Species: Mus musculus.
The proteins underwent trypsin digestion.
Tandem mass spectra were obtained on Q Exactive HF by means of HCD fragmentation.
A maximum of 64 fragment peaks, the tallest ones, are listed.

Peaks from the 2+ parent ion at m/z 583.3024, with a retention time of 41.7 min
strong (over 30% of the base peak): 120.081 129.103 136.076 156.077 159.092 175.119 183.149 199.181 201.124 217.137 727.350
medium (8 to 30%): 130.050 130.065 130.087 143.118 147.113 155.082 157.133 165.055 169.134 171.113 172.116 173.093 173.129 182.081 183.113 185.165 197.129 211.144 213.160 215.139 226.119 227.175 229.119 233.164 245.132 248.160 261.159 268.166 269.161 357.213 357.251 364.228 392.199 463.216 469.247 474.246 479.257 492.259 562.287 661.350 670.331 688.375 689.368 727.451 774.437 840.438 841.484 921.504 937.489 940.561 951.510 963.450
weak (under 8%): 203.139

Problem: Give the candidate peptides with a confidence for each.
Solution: EVPIGSWQLH
P(correct): 0.99

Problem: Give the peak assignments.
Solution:
156.077 y1
269.161 y2
670.331 y5
727.350 y6
840.438 y7
937.489 y8
469.247 y8(2+)
229.119 b2
201.124 a2
159.092 Imm-W

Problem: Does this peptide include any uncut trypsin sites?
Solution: Count: 0.

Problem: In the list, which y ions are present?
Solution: y1, y2, y5, y6, y7 and y8.

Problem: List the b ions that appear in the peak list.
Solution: b2.